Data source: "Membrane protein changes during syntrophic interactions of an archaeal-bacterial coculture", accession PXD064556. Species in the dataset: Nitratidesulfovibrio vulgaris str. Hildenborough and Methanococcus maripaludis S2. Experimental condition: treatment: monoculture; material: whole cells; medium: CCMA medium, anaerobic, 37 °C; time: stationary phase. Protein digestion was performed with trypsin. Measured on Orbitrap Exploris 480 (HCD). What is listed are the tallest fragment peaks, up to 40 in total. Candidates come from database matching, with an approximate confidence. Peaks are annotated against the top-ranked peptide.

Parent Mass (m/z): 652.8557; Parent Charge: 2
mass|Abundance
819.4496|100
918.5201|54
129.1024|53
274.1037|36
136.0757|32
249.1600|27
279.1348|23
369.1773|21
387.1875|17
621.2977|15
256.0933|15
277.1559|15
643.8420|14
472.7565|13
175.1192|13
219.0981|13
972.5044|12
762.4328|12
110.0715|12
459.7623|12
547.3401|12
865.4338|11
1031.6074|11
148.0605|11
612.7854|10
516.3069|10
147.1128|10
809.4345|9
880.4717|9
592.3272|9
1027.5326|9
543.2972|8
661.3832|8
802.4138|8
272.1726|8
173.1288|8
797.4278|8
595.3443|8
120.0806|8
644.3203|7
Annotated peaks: y1 +R 175.1192, y4 +PFK 547.3401, y5 +N 661.3832, y6 +T 762.4328, y7 +G 819.4496, y8 +V 918.5201, y8 2+ 459.7623, y9 +L 1031.6074, y9 2+ 516.3069, y11 2+ +GT 595.3443, b3 +DGT 274.1037, b4 +L 387.1875, b7 +VGT 644.3203, y7-NH3 802.4138, b3-H2O 256.0933, b4-H2O 369.1773, p-H2O 2+ 643.8420, Imm-F 120.0806
What it could be:
* DGTLVGTNPFKR (99%)
PTMs: none; Molecular formula: C57H93N17O18; Precursor mass error: +6.4 ppm; Matched intensity: 53%; Bonds covered: 8 of 11; Protein match: F420-dependent formate dehydrogenase 1 subunit alpha (fdhA1, Q6LXQ1); Position in protein: 25-36; Species: Methanococcus maripaludis